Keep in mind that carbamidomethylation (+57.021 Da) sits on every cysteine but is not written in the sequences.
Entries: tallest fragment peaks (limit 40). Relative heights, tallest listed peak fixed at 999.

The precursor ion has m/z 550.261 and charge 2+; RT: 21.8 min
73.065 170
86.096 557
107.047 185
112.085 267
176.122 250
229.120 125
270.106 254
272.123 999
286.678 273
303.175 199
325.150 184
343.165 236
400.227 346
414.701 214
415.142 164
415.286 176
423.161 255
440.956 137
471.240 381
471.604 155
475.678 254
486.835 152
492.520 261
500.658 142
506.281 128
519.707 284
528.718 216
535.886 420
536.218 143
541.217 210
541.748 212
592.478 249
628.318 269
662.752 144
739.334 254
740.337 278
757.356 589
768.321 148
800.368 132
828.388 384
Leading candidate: [+43.0058]-DLAENNPGAR
Conf.: 75%
Could also be: none of these, probability 25%
Peak assignments: b2 at 272.123 | y7 at 757.356 | immonium L/I at 86.096 | y8 at 828.388 | y9(2+) at 471.240 | y4 at 400.227 | y7-17 at 740.337 | y6 at 628.318 | immonium R-17 at 112.085 | y7-18 at 739.334 | b3 at 343.165 | y8(2+) at 414.701 | precursor-17(2+) at 541.748 | y3 at 303.175 | b3-18 at 325.150

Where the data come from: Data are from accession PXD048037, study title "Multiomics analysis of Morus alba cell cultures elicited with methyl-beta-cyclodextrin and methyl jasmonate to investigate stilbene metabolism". Species: Morus alba. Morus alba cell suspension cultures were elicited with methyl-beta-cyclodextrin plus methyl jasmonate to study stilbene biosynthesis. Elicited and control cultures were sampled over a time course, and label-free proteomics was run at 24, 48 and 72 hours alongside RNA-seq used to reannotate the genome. Conditions of this sample: material: suspension culture cells; extract: total protein, phenol extraction, tryptic digest. Peptides were produced with trypsin as the protease. Mass spectrometer: 6550 iFunnel Q-TOF LC/MS. Fragmentation method: CID.